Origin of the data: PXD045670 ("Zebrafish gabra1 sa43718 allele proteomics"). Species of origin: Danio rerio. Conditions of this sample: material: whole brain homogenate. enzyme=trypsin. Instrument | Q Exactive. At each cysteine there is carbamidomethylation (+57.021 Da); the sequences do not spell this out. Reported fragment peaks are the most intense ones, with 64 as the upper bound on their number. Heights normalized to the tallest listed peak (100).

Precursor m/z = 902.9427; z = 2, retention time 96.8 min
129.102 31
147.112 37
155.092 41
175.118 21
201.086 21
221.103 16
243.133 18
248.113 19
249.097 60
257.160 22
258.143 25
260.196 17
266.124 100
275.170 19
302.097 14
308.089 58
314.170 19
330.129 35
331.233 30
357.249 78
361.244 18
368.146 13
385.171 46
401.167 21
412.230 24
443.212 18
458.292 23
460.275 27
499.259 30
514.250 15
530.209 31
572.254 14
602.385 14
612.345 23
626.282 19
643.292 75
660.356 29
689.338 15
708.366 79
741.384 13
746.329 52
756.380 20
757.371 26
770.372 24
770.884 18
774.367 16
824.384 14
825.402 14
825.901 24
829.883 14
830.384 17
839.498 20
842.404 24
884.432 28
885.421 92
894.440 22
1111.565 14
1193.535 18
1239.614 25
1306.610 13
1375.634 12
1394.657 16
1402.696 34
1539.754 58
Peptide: HQHYQEQLELSHQK - confident
Modified residues: none; Molecular formula: C78H117N25O25; Monoisotopic mass: 1803.8652 Da; Precursor mass error: +3.1 ppm; Explained intensity: 39%; Cleavages seen: 10 of 13; From protein: Alpha-2-macroglobulin receptor-associated protein precursor (lrpap1, A0A8M1PJ59); Protein positions: 277-290; Species: Danio rerio; Precursor neutral mass: 1803.871 Da
Matched peaks:
129.102 31 y1-H2O
147.112 37 y1
155.092 41 ?
175.118 21 ?
201.086 21 ?
221.103 16 ?
243.133 18 ?
248.113 19 b2-H2O
249.097 60 b2-NH3
257.160 22 y2-H2O
258.143 25 y2-NH3
260.196 17 ?
266.124 100 b2
275.170 19 y2
302.097 14 ?
308.089 58 ?
314.170 19 ?
330.129 35 ?
331.233 30 ?
357.249 78 ?
361.244 18 ?
368.146 13 ?
385.171 46 b3-H2O
401.167 21 ?
412.230 24 y3
443.212 18 ?
458.292 23 ?
460.275 27 ?
499.259 30 y4
514.250 15 ?
530.209 31 ?
572.254 14 ?
602.385 14 ?
612.345 23 y5
626.282 19 ?
643.292 75 ?
660.356 29 ?
689.338 15 ?
708.366 79 ?
741.384 13 y6
746.329 52 ?
756.380 20 ?
757.371 26 ?
770.372 24 y12^2
770.884 18 ?
774.367 16 ?
824.384 14 ?
825.402 14 y13-H2O^2
825.901 24 y13-NH3^2
829.883 14 b13^2
830.384 17 b13^2+i
839.498 20 ?
842.404 24 ?
884.432 28 ?
885.421 92 ?
894.440 22 ?
1111.565 14 y9
1193.535 18 b9
1239.614 25 y10
1306.610 13 b10
1375.634 12 b11-H2O
1394.657 16 ?
1402.696 34 y11
1539.754 58 y12